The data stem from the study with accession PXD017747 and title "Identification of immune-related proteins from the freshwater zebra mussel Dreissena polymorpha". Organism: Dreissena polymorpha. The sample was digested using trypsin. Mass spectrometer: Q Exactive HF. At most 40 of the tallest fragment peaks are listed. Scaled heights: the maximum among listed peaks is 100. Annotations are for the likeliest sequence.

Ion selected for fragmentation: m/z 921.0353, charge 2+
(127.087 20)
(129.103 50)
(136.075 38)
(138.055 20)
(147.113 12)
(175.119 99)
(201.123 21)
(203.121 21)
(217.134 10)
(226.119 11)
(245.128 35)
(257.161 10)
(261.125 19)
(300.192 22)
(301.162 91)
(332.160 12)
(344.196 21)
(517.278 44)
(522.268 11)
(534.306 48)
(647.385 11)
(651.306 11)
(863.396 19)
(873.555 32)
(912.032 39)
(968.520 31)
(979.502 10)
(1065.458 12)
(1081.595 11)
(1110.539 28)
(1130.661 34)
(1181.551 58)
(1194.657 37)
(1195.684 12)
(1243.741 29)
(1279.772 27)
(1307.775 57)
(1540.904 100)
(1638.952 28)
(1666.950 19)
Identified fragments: 175.119 is y1, 534.306 is y4, 647.385 is y5, 873.555 is y7, 1130.661 is y9, 1243.741 is y10, 1540.904 is y13, 301.162 is b3, 968.520 is b9, 1081.595 is b10, 1307.775 is b12, 1666.950 is b15, 257.161 is y2-NH3, 517.278 is y4-NH3, 1279.772 is a12, 1638.952 is a15, 912.032 is p-H2O++, 201.123 is int SI, 261.125 is int PY, 136.075 is immonium Y
Sequences that fit:
1. GSRPSILQEILLPYVR [99%]
Chemical formula: C84H141N23O23
Monoisotopic mass: 1840.0571 Da
Matched intensity: 65%
Bond coverage: 8 of 15
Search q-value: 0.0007
Protein: Uncharacterized protein (DPMN_160274, A0A9D4IRH2)
Location: 21-36
Neutral mass: 1840.056 Da